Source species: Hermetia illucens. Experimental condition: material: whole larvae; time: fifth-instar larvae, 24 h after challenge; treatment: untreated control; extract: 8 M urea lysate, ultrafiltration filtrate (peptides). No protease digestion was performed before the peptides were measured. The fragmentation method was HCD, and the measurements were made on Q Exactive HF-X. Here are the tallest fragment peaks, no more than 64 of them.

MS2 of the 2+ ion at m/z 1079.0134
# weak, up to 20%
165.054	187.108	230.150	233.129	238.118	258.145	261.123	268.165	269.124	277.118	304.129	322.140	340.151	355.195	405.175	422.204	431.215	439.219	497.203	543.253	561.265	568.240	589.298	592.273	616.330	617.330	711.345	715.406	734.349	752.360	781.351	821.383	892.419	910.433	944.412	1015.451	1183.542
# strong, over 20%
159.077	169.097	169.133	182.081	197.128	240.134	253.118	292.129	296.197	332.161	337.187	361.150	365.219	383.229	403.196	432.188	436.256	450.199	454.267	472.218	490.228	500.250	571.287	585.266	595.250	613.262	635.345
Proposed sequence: SAYGAYPYAASVYSAPVVSAY (prob. 99%)
Theoretical neutral mass: 2156.0102 Da; Explained intensity: 55%; Backbone bonds with an ion: 11 of 20; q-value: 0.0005; Source protein: Uncharacterized protein (HERILL_LOCUS4050, A0A7R8UHV2); Precursor neutral mass: 2156.012 Da; Order not fixed by the main ion series: S1-A2, G4-A5, P7-A9, S11-A15, P16-V17
Ions assigned:
159.077 → b2
182.081 → y1
240.134 → internal ASV-H2O
253.118 → y2
258.145 → internal ASV
268.165 → internal APV
292.129 → internal AYG
296.197 → internal PVV
304.129 → b3-H2O
322.140 → b3
332.161 → internal AYP
340.151 → y3
355.195 → internal SAPV
361.150 → b4-H2O
383.229 → internal PVVS
403.196 → internal PYAA
422.204 → a5
432.188 → b5-H2O
439.219 → y4
450.199 → b5
454.267 → internal PVVSA
490.228 → internal PYAAS
585.266 → a6
589.298 → internal PYAASV
595.250 → b6-H2O
613.262 → b6
617.330 → y6-H2O
635.345 → y6
944.412 → b9
1015.451 → b10
1183.542 → b12-H2O